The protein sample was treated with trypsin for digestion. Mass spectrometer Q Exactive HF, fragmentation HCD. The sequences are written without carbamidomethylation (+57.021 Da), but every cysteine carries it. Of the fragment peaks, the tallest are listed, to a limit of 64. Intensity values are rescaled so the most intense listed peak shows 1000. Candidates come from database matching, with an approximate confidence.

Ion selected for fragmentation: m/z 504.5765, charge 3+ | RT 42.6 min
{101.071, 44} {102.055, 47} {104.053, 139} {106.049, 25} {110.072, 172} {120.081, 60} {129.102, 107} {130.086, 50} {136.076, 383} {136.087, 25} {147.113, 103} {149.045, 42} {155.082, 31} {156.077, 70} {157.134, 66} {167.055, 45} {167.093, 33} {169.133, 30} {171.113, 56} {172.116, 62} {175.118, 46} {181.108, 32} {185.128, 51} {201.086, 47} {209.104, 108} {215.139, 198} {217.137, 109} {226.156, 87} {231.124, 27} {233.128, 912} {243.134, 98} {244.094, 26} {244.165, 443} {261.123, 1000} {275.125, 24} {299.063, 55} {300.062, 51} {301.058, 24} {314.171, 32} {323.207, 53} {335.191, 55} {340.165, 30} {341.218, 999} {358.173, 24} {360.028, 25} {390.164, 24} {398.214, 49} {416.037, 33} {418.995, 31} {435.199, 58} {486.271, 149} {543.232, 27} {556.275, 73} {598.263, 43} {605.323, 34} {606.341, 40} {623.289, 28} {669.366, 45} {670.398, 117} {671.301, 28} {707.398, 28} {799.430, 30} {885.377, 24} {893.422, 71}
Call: IEALAEDFSDKHH (0.50)
What each peak is:
{101.071, 44}[none] {102.055, 47}[immonium E] {104.053, 139}[none] {106.049, 25}[none] {110.072, 172}[immonium H] {120.081, 60}[immonium F] {129.102, 107}[none] {130.086, 50}[none] {136.076, 383}[none] {136.087, 25}[none] {147.113, 103}[none] {149.045, 42}[none] {155.082, 31}[none] {156.077, 70}[y1] {157.134, 66}[none] {167.055, 45}[none] {167.093, 33}[none] {169.133, 30}[none] {171.113, 56}[none] {172.116, 62}[none] {175.118, 46}[none] {181.108, 32}[none] {185.128, 51}[none] {201.086, 47}[none] {209.104, 108}[none] {215.139, 198}[a2] {217.137, 109}[none] {226.156, 87}[none] {231.124, 27}[none] {233.128, 912}[none] {243.134, 98}[b2] {244.094, 26}[none] {244.165, 443}[none] {261.123, 1000}[none] {275.125, 24}[y2-18] {299.063, 55}[none] {300.062, 51}[none] {301.058, 24}[none] {314.171, 32}[b3] {323.207, 53}[none] {335.191, 55}[none] {340.165, 30}[none] {341.218, 999}[none] {358.173, 24}[none] {360.028, 25}[none] {390.164, 24}[none] {398.214, 49}[none] {416.037, 33}[none] {418.995, 31}[none] {435.199, 58}[none] {486.271, 149}[none] {543.232, 27}[y9(2+)] {556.275, 73}[none] {598.263, 43}[none] {605.323, 34}[none] {606.341, 40}[none] {623.289, 28}[y5] {669.366, 45}[none] {670.398, 117}[none] {671.301, 28}[none] {707.398, 28}[none] {799.430, 30}[none] {885.377, 24}[y7] {893.422, 71}[none]